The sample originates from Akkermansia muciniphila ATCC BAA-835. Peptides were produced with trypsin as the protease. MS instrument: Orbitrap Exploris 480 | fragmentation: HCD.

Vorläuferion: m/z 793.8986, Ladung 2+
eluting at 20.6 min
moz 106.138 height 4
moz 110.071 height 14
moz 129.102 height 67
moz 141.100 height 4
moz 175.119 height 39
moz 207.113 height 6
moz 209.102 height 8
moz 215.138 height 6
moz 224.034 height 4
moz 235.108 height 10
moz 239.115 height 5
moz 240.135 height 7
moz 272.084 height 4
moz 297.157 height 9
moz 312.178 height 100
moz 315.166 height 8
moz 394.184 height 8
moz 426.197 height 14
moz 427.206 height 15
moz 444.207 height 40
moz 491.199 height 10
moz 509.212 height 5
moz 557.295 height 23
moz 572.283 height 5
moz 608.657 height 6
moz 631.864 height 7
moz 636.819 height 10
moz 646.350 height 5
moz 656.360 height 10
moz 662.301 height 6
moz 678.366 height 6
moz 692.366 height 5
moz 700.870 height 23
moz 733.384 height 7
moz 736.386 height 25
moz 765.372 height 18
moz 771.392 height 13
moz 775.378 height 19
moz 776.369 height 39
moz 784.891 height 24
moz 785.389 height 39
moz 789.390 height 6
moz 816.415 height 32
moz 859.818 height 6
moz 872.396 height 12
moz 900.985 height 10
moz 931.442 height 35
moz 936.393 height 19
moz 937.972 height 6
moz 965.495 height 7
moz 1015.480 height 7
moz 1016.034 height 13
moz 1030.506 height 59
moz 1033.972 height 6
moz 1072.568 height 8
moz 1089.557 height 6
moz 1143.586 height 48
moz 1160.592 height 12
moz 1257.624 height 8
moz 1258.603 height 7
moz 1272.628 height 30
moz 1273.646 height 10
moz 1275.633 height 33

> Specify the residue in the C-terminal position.
R = arginine.

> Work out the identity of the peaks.
175.119 is y1; 312.178 is y2; 427.206 is y3; 816.415 is y6; 931.442 is y7; 1030.506 is y8; 1143.586 is y9; 1272.628 is y10; 636.819 is y10^2; 700.870 is y11^2; 736.386 is y12^2; 315.166 is b3; 444.207 is b4; 557.295 is b5; 656.360 is b6; 771.392 is b7; 1160.592 is b10; 1275.633 is b11; 692.366 is y11-NH3^2; 297.157 is b3-H2O; 426.197 is b4-H2O; 1015.480 is b9-NH3; 572.283 is b10-NH3^2; 1257.624 is b11-H2O; 1258.603 is b11-NH3; 784.891 is precursor-H2O^2; 785.389 is precursor-NH3^2; 110.071 is immonium H

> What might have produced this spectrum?
DAKEIVDNFKDHR
Probability correct: 0.99
Alternatives: none close

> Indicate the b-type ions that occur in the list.
b3, b4, b5, b6, b7, b10 and b11.